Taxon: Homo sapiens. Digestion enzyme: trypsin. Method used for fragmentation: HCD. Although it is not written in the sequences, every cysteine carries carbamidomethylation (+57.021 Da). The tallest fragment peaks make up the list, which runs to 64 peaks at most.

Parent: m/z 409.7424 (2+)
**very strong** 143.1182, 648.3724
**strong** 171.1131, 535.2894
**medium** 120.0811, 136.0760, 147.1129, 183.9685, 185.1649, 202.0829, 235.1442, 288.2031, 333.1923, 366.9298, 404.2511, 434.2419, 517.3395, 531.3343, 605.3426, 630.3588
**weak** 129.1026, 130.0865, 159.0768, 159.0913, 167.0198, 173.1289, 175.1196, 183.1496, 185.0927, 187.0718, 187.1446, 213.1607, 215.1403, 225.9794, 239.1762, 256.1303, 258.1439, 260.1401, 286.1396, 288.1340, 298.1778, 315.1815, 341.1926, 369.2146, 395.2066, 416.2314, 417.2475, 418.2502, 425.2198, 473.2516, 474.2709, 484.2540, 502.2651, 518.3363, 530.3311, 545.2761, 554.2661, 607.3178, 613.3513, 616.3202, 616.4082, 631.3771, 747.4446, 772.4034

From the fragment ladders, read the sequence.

For precursor m/z 409.7424 and charge 2+: neutral mass 817.470 Da.

For the y series, read from the C-terminus and start from water plus a proton (19.018):
y1 147.1129: +128.0951 = K
y2 333.1923: +186.0794 = W
y3 434.2419: +101.0496 = T
y4 535.2894: +101.0475 = T
y5 648.3724: +113.0830 = L/I
y6 747.4446: +99.0722 = V
Delta mass, final y ion to intact peptide (MH+): 71.03 = A

The peptide assignment is AVLTTWK, for which the calculated mass is 817.470 Da. The steps do not tell L from I, so the letters chosen there are not shown by the ladders.

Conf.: very strong, 99%
Annotated peaks: y1+ +K = 147.1129 | y2+ +W = 333.1923 | y3+ +T = 434.2419 | y4+ +T = 535.2894 | y5+ +L = 648.3724 | y6+ +V = 747.4446 | b2+ +AV = 171.1131 | y1-H2O+ = 129.1026 | y1-NH3+ = 130.0865 | y2-H2O+ = 315.1815 | y3-H2O+ = 416.2314 | y5-H2O+ = 630.3588 | a2+ = 143.1182 | internal VL-CO = 185.1649 | internal LT-CO = 187.1446 | internal VL = 213.1607 | internal LT = 215.1403 | internal TW-CO = 260.1401 | internal TW = 288.1340 | internal LTTW = 502.2651 | W immonium = 159.0913